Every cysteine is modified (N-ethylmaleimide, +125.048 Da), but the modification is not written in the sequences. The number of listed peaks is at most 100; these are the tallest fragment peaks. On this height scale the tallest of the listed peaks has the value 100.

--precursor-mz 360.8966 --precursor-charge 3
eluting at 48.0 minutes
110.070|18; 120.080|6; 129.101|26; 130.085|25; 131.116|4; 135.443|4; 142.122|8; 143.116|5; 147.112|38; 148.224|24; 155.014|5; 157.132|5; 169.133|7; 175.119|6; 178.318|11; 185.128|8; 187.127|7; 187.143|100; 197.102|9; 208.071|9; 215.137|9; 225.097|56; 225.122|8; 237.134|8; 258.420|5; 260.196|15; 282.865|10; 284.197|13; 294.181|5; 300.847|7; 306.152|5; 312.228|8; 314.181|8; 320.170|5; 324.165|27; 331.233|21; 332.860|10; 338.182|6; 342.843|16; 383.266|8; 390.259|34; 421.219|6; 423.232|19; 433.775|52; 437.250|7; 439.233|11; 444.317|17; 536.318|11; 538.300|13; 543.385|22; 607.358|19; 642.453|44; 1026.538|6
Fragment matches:
y(1) +K	147.112
y(2) +L	260.196
y(3) +A	331.233
y(4) +I	444.317
y(5) +V	543.385
y(6) +V	642.453
y(7)²⁺ +H	390.259
y(8)²⁺ +S	433.775
b(2) +TI	215.137
b(4) +SH	439.233
b(5) +V	538.300
y(1)-H2O	129.101
y(1)-NH3	130.085
b(4)-H2O	421.219
a(2)	187.143
int(IA-CO)	157.132
int(IA)	185.128
int(SH-CO)	197.102
int(SH)	225.097
int(HV)	237.134
int(VIA)	284.197
int(VVI)	312.228
int(ISH-H2O)	320.170
int(SHV)	324.165
int(ISH)	338.182
int(VVIA)	383.266
int(SHVV)	423.232
int(ISHV)	437.250
H immonium	110.070
Best match: TISHVVIALK (prob. 99%)
Chemical formula: C50H89N13O13; Monoisotopic mass: 1079.6703 Da; Precursor error: -2.1 ppm; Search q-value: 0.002; Stretches of unproven order: T1-I2

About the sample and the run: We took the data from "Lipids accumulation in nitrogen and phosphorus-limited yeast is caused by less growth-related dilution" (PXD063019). Species listed for the study: Yarrowia lipolytica and Rhodotorula toruloides. Recorded for this sample: strain: IFO0880; material: cells; method: label-free data-dependent acquisition, Orbitrap Fusion Lumos. The digestion used trypsin. The experiment used HCD for fragmentation.